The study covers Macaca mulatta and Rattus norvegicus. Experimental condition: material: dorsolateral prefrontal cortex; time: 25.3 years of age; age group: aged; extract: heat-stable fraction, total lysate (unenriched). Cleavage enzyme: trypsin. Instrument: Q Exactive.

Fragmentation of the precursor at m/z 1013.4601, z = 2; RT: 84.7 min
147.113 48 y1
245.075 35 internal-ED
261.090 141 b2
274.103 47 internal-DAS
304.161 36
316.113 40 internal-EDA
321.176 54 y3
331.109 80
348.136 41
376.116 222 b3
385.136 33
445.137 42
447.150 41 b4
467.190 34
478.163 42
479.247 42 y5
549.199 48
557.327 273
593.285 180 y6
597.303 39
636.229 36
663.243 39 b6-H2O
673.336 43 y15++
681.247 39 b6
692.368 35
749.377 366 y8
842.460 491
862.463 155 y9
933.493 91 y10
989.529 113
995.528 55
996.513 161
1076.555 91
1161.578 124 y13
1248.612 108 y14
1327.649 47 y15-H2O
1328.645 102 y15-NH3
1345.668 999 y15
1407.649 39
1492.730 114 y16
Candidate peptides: {"MEDASFPSGGNAIGVNSASSK": "99%"}
Molecular formula: C83H132N24O33S | Monoisotopic mass: 2024.9109 Da | Precursor mass error: -2.6 ppm | Bond coverage: 14 of 20 | Protein match: Protein enabled homolog (ENAH, A0A5F8A383) | Residues: 642-662 | Organism: Macaca mulatta | Precursor neutral mass: 2024.906 Da